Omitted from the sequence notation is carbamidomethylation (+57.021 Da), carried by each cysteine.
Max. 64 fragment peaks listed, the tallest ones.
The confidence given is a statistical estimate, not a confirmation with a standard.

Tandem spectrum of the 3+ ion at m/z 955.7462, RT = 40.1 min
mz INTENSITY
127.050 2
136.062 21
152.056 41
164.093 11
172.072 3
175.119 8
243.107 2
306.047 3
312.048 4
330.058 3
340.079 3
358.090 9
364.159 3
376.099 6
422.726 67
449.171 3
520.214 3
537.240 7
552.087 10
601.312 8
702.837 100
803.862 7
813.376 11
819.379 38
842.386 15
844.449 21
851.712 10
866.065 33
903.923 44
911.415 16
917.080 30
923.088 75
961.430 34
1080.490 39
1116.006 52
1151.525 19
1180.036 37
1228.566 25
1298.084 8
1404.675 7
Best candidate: GNAS(ph)PGAATHDSLSDYGPQDSRPTPMR
Chance of being right: 0.99
Close rivals: -
Bond coverage: 14 of 26; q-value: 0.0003; Protein: Transcription factor 20 (TCF20, Q9UGU0); Location: 963-989; Measured neutral mass: 2864.217 Da
Ion assignments: 175.119 y1, 601.312 y5, 844.449 y7, 422.726 y7(2+), 1404.675 y12, 702.837 y12(2+), 803.862 y14(2+), 903.923 y16(2+), 961.430 y17(2+), 1080.490 y19(2+), 1116.006 y20(2+), 1151.525 y21(2+), 1180.036 y22(2+), 1228.566 y23(2+), 172.072 b2, 243.107 b3, 537.240 b7-98, 923.088 precursor-98(3+)

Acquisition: Sample origin: Homo sapiens. Sample conditions: material: cancer cell line. The proteins were cleaved with trypsin. Recorded on Q Exactive Plus.